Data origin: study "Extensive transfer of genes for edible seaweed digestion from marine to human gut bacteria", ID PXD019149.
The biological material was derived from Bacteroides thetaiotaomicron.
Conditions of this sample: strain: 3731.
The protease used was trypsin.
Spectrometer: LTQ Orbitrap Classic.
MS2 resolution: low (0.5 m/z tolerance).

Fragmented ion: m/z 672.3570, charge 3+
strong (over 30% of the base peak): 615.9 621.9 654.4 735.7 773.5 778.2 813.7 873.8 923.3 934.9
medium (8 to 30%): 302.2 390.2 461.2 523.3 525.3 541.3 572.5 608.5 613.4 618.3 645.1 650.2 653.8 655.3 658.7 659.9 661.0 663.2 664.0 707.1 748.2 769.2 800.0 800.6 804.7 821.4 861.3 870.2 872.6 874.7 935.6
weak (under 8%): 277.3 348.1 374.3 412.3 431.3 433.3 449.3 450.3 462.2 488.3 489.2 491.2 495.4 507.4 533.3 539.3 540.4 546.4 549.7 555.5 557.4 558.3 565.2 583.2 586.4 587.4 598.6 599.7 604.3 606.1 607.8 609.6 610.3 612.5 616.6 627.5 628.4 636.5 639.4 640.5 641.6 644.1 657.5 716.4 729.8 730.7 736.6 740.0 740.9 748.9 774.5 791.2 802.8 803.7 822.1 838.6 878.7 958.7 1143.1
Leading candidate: LYIAPGNAGTNAVGENVNIK (confident)
Calculated mass: 2014.0484 Da | Mass error: +0.4 ppm | Explained intensity: 34% | Cleavages seen: 10 of 19 | Protein: Phosphoribosylamine--glycine ligase (purD, A0AAP3SCH7) | Taxon: Bacteroides thetaiotaomicron | Precursor neutral mass: 2014.049 Da | Residues whose order the peaks leave open: L1-Y2, P5-A8, G9-A12, N16-V17, N18-I19
Annotation: 374.3 = y3; 587.4 = y5; 716.4 = y6; 773.5 = y7; 872.6 = y8; 608.5 = y12²⁺; 778.2 = y16²⁺; 813.7 = y17²⁺; 870.2 = y18²⁺; 277.3 = b2; 390.2 = b3; 461.2 = b4; 800.6 = b8; 572.5 = b12²⁺; 621.9 = b13²⁺; 821.4 = b17²⁺; 934.9 = b19²⁺; 804.7 = y17-H2O²⁺; 462.2 = b4+i; 774.5 = y7+i